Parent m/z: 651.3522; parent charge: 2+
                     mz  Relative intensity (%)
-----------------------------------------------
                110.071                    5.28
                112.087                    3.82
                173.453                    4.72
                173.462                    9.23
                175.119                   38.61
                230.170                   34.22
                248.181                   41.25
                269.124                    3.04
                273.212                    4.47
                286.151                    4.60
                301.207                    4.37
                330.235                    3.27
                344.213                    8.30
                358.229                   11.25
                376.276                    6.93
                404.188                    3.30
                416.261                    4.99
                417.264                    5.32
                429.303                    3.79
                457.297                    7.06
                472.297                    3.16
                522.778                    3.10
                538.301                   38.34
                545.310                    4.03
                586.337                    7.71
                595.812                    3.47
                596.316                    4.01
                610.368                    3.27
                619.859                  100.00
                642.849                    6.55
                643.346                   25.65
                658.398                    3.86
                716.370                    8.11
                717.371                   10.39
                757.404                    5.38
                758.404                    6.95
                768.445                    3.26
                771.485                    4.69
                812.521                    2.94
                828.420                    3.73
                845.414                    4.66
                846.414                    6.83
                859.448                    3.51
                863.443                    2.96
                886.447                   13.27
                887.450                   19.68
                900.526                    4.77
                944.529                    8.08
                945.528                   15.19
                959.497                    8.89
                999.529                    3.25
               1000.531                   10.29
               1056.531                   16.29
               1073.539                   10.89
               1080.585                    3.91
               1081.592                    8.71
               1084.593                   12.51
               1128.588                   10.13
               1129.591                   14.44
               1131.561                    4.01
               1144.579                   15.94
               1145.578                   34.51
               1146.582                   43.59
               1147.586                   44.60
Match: [+229.1629]-NLEGNELQR (99%)
Chemical formula: C51[13C]4H93N16[15N]O19
Monoisotopic mass: 1300.6938 Da
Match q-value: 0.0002
Protein match: Alpha-(1,6)-fucosyltransferase (FUT8, Q9BYC5)
Taxon: Homo sapiens
What each peak is: {"y1 +R": 175.119, "y3 +LQ": 416.261, "y6 +GNE": 716.370, "y7 +E": 845.414, "b1 +[+229.1629]-N": 344.213, "b2 +L": 457.297, "b3 +E": 586.337, "b5 +GN": 757.404, "b6 +E": 886.447, "b7 +L": 999.529, "y2-NH3": 286.151, "a2": 429.303, "imm. R-NH3": 112.087, "intact tag": 230.170}

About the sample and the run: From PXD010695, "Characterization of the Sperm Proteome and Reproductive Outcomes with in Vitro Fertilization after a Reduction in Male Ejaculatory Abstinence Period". The sample analysed here came from Homo sapiens. Experimental condition: material: sperm from semen; clinical group: normal. Peptides were produced with trypsin as the protease. The measurements used Orbitrap Fusion as the mass spectrometer and HCD for fragmentation.